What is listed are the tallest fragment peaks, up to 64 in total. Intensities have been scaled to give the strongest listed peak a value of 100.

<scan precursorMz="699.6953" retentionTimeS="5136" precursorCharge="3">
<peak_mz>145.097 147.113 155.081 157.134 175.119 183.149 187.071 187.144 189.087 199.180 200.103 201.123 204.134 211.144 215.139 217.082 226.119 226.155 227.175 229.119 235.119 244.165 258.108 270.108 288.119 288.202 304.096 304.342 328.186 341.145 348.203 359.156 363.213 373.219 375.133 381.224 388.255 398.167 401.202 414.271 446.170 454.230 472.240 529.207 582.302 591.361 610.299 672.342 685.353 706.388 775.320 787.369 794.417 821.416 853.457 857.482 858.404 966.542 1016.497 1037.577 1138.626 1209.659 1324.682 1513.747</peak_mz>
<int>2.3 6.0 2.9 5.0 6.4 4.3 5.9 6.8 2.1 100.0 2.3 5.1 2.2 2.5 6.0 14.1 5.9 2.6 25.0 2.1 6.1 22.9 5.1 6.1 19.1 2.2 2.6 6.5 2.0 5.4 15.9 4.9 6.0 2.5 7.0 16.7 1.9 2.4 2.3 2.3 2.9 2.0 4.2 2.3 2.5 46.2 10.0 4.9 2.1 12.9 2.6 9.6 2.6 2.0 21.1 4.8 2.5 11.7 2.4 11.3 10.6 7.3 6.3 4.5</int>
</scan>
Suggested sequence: LITDAAGMDATALFDPIHPK (99%)
Modified residues: none
Mass error: +1.4 ppm
Cleavages seen: 12 of 19
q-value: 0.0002
Protein: L-lactate dehydrogenase (cytochrome) (CYB2, A0A813CHB6)
Position in protein: 148-167
Neutral mass: 2096.064 Da
Annotated peaks: y_1 = 147.113 | y_2 = 244.165 | y_3 = 381.224 | y_5 = 591.361 | y_6 = 706.388 | y_7 = 853.457 | y_8 = 966.542 | y_9 = 1037.577 | y_10 = 1138.626 | y_11 = 1209.659 | y_12 = 1324.682 | b_2 = 227.175 | y_2-H2O = 226.155 | y_3-H2O = 363.213 | a_2 = 199.180 | PI-CO internal = 183.149 | DA internal = 187.071 | IT-CO internal = 187.144 | TD-CO internal = 189.087 | AAG internal = 200.103 | PI internal = 211.144 | IT internal = 215.139 | TD internal = 217.082 | HP internal = 235.119 | DAA internal = 258.108 | TDA-H2O internal = 270.108 | TDA internal = 288.119 | GMD internal = 304.096 | PIH internal = 348.203 | TDAA internal = 359.156 | AGMD internal = 375.133 | ITDA internal = 401.202

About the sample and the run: Proteins were subjected to digestion with trypsin. Instrument for these spectra: Q Exactive.